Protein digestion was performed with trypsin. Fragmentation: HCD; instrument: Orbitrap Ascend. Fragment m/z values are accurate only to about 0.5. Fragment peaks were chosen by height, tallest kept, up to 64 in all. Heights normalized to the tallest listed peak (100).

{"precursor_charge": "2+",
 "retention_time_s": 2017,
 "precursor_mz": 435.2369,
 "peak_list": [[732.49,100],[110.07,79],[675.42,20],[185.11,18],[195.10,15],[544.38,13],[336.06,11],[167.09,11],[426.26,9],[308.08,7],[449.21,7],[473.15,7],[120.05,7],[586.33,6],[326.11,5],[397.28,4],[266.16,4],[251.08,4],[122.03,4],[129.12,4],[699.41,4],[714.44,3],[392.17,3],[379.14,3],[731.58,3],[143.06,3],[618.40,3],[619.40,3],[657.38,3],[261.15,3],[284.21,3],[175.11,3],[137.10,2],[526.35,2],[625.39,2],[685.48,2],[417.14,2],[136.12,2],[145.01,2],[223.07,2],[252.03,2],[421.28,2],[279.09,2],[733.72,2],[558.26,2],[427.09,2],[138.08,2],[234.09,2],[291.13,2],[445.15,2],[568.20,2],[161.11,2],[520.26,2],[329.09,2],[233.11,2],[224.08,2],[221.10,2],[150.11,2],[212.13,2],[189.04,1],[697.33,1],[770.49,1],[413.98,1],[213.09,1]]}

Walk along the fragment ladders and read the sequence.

Neutral mass 868.459 Da (precursor m/z 435.2369, 2+).

Beginning at water plus a proton (19.018), read the y ions from the C-terminus:
y? 185.11: +166.09 = an open gap
y? 284.21: +99.10 = V
y? 397.28: +113.07 = L/I
y? 544.38: +147.10 = F
y? 675.42: +131.04 = M
y? 732.49: +57.07 = G
The whole peptide (MH+) lies 136.98 above the last y ion, matching H

Starting from a proton (1.007), the b series reads from the N-terminus:
b2 195.10: +194.09 = possibly G + H, or P + P
b3 326.11: +131.01 = M
b4 473.15: +147.04 = F
b5 586.33: +113.18 = L/I
b6 685.48: +99.15 = V
MH+ - H2O - last b ion: 165.98 = an open gap

That gives HGMFLV<gap 166.09>; these steps do not settle the rest. Any L could be I.

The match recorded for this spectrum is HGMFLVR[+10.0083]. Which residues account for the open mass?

Gap 166.09 -> R[+10.0083] (166.109)
Its calculated mass is 868.462 Da, and the precursor gives 868.459.

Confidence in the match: 99%
Labelled peaks:
185.11: y1
284.21: y2
397.28: y3
544.38: y4
675.42: y5
732.49: y6
195.10: b2
326.11: b3
473.15: b4
586.33: b5
685.48: b6
266.16: y2-H2O
526.35: y4-H2O
714.44: y6-H2O
308.08: b3-H2O
167.09: a2 or y1-H2O
426.26: precursor-H2O++
120.05: immonium F